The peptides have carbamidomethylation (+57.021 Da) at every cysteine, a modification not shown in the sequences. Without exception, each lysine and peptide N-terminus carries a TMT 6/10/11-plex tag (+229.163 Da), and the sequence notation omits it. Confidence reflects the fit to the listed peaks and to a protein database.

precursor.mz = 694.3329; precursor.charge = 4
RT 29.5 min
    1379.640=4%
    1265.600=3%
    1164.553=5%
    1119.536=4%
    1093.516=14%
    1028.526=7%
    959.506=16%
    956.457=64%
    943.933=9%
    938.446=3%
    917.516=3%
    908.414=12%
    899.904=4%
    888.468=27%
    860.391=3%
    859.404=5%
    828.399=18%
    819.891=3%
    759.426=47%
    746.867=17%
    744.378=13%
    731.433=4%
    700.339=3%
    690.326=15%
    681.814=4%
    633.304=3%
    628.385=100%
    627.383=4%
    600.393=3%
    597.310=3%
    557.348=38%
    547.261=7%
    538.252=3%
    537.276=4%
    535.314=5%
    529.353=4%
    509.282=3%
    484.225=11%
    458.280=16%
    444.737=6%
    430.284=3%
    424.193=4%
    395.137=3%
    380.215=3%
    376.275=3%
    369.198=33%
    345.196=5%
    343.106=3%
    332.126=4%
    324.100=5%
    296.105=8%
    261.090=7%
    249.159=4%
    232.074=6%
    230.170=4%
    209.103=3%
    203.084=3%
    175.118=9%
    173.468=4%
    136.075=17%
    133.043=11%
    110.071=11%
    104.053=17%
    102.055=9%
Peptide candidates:
* DLVAMEACYINTAHPDFLN[+0.9840]GHR - 0.99
Formula: C118[13C]4H185N32[15N]O37S2 | Monoisotopic mass: 2773.3155 Da | Matched intensity: 92% | Cleavages seen: 20 of 21 | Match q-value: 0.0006 | Organism: Chaetomium thermophilum
Peaks accounted for:
    1379.640=4% (y12+)
    1265.600=3% (y11+)
    1164.553=5% (y10+)
    1119.536=4% (b8+)
    1093.516=14% (y9+)
    1028.526=7% (?)
    959.506=16% (b7+)
    956.457=64% (y8+)
    943.933=9% (y16++)
    938.446=3% (y8-H2O+)
    917.516=3% (?)
    908.414=12% (y15++)
    899.904=4% (y15-NH3++)
    888.468=27% (b6+)
    860.391=3% (?)
    859.404=5% (y7+)
    828.399=18% (y14++)
    819.891=3% (y14-NH3++)
    759.426=47% (b5+)
    746.867=17% (y13++)
    744.378=13% (y6+)
    731.433=4% (a5+)
    700.339=3% (?)
    690.326=15% (y12++)
    681.814=4% (y12-NH3++)
    633.304=3% (y11++)
    628.385=100% (b4+)
    627.383=4% (?)
    600.393=3% (a4+)
    597.310=3% (y5+)
    557.348=38% (b3+)
    547.261=7% (y9++)
    538.252=3% (y9-H2O++)
    537.276=4% (?)
    535.314=5% (?)
    529.353=4% (a3+)
    509.282=3% (?)
    484.225=11% (y4+)
    458.280=16% (b2+)
    444.737=6% (?)
    430.284=3% (a2+)
    424.193=4% (internal NTAH)
    395.137=3% (internal ACY)
    380.215=3% (?)
    376.275=3% (?)
    369.198=33% (y3+)
    345.196=5% (b1+)
    343.106=3% (?)
    332.126=4% (internal AME)
    324.100=5% (internal CY)
    296.105=8% (internal CY-CO)
    261.090=7% (internal ME)
    249.159=4% (?)
    232.074=6% (internal AC)
    230.170=4% (cleaved tag)
    209.103=3% (internal AH)
    203.084=3% (internal AM)
    175.118=9% (y1+)
    173.468=4% (?)
    136.075=17% (immonium Y)
    133.043=11% (immonium C(cam))
    110.071=11% (immonium H)
    104.053=17% (immonium M)
    102.055=9% (immonium E)

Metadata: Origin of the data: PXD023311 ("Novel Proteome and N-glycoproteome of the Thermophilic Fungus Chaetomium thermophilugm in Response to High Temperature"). Sample organism: Thermochaetoides thermophila. The sample: strain: CGMCC 3.17990; material: mycelium; medium: CCM medium; time: 3 days growth; temperature: 30, 50 and 55 °C mixed in one TMT set; fraction: 14. For digestion, trypsin was used. MS2 spectra: HCD, acquired on Q Exactive Plus.